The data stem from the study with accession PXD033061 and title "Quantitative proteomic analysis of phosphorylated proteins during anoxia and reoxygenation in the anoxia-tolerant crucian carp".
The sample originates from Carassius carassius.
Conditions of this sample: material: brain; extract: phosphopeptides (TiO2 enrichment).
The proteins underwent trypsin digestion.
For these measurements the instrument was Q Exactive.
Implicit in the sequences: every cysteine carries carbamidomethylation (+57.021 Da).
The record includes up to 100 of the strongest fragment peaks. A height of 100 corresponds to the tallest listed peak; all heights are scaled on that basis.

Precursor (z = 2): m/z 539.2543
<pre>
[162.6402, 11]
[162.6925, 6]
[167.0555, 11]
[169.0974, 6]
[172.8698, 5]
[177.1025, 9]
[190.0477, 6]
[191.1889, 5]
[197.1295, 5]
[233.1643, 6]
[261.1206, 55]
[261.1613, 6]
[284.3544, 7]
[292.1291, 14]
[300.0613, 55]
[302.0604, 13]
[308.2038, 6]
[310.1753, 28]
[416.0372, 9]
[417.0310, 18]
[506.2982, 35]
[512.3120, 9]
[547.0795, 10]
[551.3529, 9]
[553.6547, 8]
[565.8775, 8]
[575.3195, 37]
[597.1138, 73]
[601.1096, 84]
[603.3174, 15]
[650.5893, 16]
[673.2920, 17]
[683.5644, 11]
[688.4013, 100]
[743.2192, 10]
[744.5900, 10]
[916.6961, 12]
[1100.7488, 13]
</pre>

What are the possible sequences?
{"SGFLS[Phospho]PVYK": "secure"}

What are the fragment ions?
310.18 y2
506.30 y4
673.29 y5
292.13 b3
575.32 y5-H3PO4
688.40 y6-H3PO4